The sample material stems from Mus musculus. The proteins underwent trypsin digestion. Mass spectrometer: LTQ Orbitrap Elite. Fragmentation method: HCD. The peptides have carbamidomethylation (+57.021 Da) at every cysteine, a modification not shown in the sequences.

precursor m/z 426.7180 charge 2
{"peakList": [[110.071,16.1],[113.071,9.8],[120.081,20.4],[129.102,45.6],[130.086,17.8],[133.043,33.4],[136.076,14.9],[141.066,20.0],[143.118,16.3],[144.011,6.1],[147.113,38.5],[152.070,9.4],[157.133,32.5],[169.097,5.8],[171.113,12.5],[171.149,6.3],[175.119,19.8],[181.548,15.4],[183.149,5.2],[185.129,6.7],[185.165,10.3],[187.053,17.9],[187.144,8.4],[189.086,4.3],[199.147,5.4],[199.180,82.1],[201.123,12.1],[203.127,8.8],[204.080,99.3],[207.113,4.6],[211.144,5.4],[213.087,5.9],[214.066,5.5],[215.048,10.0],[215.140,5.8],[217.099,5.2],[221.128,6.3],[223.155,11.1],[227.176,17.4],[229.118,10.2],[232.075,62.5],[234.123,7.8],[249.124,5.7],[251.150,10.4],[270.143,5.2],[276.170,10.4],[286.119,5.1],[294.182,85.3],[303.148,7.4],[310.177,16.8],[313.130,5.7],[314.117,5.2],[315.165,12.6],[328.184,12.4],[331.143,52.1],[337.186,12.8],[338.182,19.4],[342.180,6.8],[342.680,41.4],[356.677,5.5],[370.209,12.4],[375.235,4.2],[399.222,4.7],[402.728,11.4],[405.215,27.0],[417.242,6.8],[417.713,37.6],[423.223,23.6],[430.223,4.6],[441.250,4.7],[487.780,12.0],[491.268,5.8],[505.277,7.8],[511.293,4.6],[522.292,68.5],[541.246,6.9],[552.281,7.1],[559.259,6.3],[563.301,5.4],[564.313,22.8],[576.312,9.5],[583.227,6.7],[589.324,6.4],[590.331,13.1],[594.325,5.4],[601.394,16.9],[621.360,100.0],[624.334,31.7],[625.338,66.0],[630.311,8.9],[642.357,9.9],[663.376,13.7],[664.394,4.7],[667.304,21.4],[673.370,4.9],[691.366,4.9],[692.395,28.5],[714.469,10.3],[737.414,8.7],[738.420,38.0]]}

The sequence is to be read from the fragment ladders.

The precursor has m/z 426.7180 and charge 2+, which gives a neutral mass of 851.421 Da.

Here is the y series, read from the C-terminus and starting from water plus a proton (19.018):
y1 147.113: +128.095 = K
y2 294.182: +147.069 = F
y3 423.223: +129.041 = E
y4 522.292: +99.069 = V
y5 621.360: +99.068 = V
y6 692.395: +71.035 = A
What is left from the last y ion to MH+: 160.03 = C(+57.02)

b series, read from the N-terminus, beginning at a proton (1.007):
b2 232.075: +231.068 = a gap (could be A + C(+57.02), in either order)
b3 331.143: +99.068 = V
b5 559.259: +228.116 = a gap (could be D + L/I, or E + V, in either order)
Gap from the last b ion to MH+ - H2O: 275.16 = a gap (could be F + K, in either order)

The peptide matched here is CAVVEFK; its mass is calculated as 851.421 Da.

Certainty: 99%
Peak labels: 147.113 y(1) | 294.182 y(2) | 423.223 y(3) | 522.292 y(4) | 621.360 y(5) | 692.395 y(6) | 232.075 b(2) | 331.143 b(3) | 559.259 b(5) | 129.102 y(1)-H2O | 130.086 y(1)-NH3 | 276.170 y(2)-H2O | 405.215 y(3)-H2O | 214.066 b(2)-H2O | 313.130 b(3)-H2O | 541.246 b(5)-H2O | 133.043 a(1) | 204.080 a(2) | 303.148 a(3) | 417.713 parent-H2O²⁺ | 143.118 internal AV-CO | 171.113 internal AV | 201.123 internal VE-CO | 229.118 internal VE | 310.177 internal VVE-H2O | 328.184 internal VVE | 399.222 internal AVVE | 120.081 imm(F)